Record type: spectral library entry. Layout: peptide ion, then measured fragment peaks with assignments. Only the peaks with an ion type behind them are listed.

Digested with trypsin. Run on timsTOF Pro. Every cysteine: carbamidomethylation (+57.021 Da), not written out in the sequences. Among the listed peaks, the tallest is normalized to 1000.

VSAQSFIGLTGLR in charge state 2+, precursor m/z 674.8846
- 287.133 = 23 "int SAQ"
- 386.197 = 28 "b4"
- 446.270 = 194 "y4"
- 537.808 = 32 "y10-NH3++"
- 559.353 = 72 "y5"
- 572.823 = 27 "y11-H2O++"
- 599.348 = 86 "y6-NH3"
- 602.292 = 83 "b6-H2O"
- 616.377 = 1000 "y6"
- 620.308 = 59 "b6"
- 729.460 = 745 "y7"
- 876.528 = 468 "y8"
- 945.545 = 29 "y9-H2O"
- 963.559 = 727 "y9"
- 1091.624 = 94 "y10"
- 1162.658 = 141 "y11"
Confidence: near certain, 99%

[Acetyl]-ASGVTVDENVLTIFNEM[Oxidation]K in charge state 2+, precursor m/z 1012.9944
- 258.105 = 113 "b3"
- 294.144 = 62 "y2"
- 357.179 = 346 "b4"
- 423.187 = 52 "y3"
- 440.215 = 216 "b5-H2O"
- 458.223 = 111 "b5"
- 504.246 = 43 "int IFNE"
- 520.200 = 65 "y4-NH3"
- 537.233 = 71 "y4"
- 539.285 = 350 "b6-H2O"
- 557.298 = 51 "b6"
- 654.311 = 48 "b7-H2O"
- 667.272 = 165 "y5-NH3"
- 684.303 = 1000 "y5"
- 733.381 = 51 "y6-CH4SO"
- 783.367 = 75 "b8-H2O"
- 797.385 = 320 "y6"
- 898.444 = 352 "y7"
- 947.523 = 71 "y8-CH4SO"
- 1207.589 = 33 "y10-NH3"
- 1224.621 = 153 "y10"
- 1323.673 = 49 "b13-H2O"
- 1668.786 = 54 "y14"
Confidence: near certain, 99%

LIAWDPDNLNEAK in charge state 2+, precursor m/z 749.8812
- 227.175 = 22 "b2"
- 230.127 = 20 "int AW-CO"
- 258.122 = 39 "int AW"
- 298.208 = 112 "b3"
- 373.148 = 89 "int AWD"
- 450.723 = 31 "y8++"
- 456.295 = 31 "a4"
- 461.238 = 30 "y4"
- 484.291 = 48 "b4"
- 486.232 = 22 "int IAWD"
- 508.238 = 53 "y9++"
- 574.317 = 67 "y5"
- 599.313 = 84 "b5"
- 636.798 = 25 "y11++"
- 688.365 = 72 "y6"
- 693.342 = 58 "y12++"
- 803.394 = 55 "y7"
- 900.440 = 1000 "y8"
- 998.431 = 61 "y9-NH3"
- 1015.466 = 230 "y9"
- 1201.547 = 226 "y10"
- 1272.585 = 129 "y11"
- 1498.754 = 266 "p"
Confidence: near certain, 99%

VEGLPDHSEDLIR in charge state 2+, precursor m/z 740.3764
- 229.117 = 13 "b2"
- 286.137 = 129 "b3"
- 371.229 = 63 "a4"
- 399.223 = 17 "b4"
- 401.287 = 53 "y3"
- 426.225 = 14 "y7-H2O++"
- 516.311 = 24 "y4"
- 593.292 = 25 "b6-H2O"
- 597.805 = 32 "y10++"
- 598.310 = 40 "y10++ isotope"
- 645.355 = 47 "y5"
- 681.248 = 26 "int PDHSED"
- 714.370 = 11 "y6-H2O"
- 731.382 = 146 "p-H2O++"
- 869.445 = 222 "y7"
- 966.464 = 16 "y8-H2O"
- 984.469 = 87 "y8"
- 1063.513 = 123 "y9-H2O"
- 1079.466 = 21 "b10"
- 1081.525 = 1000 "y9"
- 1192.552 = 15 "b11"
- 1251.630 = 154 "y11"
- 1362.658 = 63 "y12-H2O"
- 1380.677 = 123 "y12"
- 1479.743 = 655 "p"
Confidence: near certain, 99%

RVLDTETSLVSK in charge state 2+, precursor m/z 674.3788
- 333.210 = 11 "y3"
- 484.285 = 12 "b4"
- 665.369 = 44 "p-H2O++"
- 815.422 = 14 "b7"
- 864.469 = 19 "y8"
- 874.458 = 12 "a8"
- 884.447 = 84 "b8-H2O"
- 902.454 = 88 "b8"
- 1015.537 = 119 "b9"
- 1086.611 = 46 "a10"
- 1114.611 = 64 "b10"
- 1201.622 = 10 "b11"
- 1347.744 = 1000 "p"
Confidence: near certain, 99%